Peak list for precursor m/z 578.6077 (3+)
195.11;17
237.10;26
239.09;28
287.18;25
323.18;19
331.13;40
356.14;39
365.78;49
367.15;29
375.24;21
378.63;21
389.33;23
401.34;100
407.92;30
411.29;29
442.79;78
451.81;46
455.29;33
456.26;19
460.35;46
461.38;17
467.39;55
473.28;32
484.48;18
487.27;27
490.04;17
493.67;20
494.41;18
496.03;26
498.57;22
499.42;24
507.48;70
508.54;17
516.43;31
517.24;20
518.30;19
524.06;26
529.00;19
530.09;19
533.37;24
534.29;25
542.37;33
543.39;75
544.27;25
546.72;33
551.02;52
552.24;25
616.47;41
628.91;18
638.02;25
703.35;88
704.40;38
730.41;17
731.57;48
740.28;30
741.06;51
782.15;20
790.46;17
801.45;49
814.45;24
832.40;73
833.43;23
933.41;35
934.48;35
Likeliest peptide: HVHLENATEY[+79.9663]ATLR
Match confidence: 99%
Elemental formula: C72H113N22O26P | Share of listed intensity explained: 39% | Bonds covered: 9 of 13 | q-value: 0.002 | Source protein: Uncharacterized protein C11orf52 (C11orf52, Q96A22) | Residues: 94-107 | Precursor neutral mass: 1732.801 Da | Order not fixed by the main ion series: H1-V2, H3-L4, T12-R14
Explained peaks: {"389.33": "y3", "460.35": "y4", "703.35": "y5", "832.40": "y6", "933.41": "y7", "467.39": "y7^2", "237.10": "b2", "487.27": "b4", "616.47": "b5", "730.41": "b6", "365.78": "b6^2", "801.45": "b7", "401.34": "b7^2", "451.81": "b8^2", "516.43": "b9^2", "638.02": "b10^2", "628.91": "b10-H2O^2", "461.38": "y4 M+1", "704.40": "y5 M+1", "833.43": "y6 M+1"}

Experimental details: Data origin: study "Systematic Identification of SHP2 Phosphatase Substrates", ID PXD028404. This sample is of Homo sapiens origin. The study identifies direct substrates of the tyrosine phosphatase SHP2 (PTPN11) by combining three phosphoproteomic experiments in SHP2-knockout HEK293 cells re-expressing wild-type or substrate-trapping (C459S/D425A) SHP2 after EGF stimulation. The experiments are pull-down of the trapping mutant complex, global phosphotyrosine profiling, and an in vitro dephosphorylation assay of vanadate-released trapped substrates. DOK1 pull-downs were used for validation. EGF-stimulated HEK293 cells; tryptic digestion; phosphopeptides enriched by PolyMAC after immunoprecipitation, or by PT66 pY antibody plus PolyMAC for global analysis; LC-MS/MS on LTQ Orbitrap Velos; Proteome Discoverer 2.2. Recorded for this sample: strain: HEK293 SHP2 knockout; material: cells; genotype: SHP2 C459S/D425A substrate-trapping mutant; treatment: EGF; extract: SHP2 substrate-trap immunoprecipitation, PolyMAC phosphopeptide enrichment. The peptides come from proteins digested with trypsin. These are CID spectra acquired on LTQ Orbitrap Velos. MS2 resolution: low (0.5 m/z tolerance).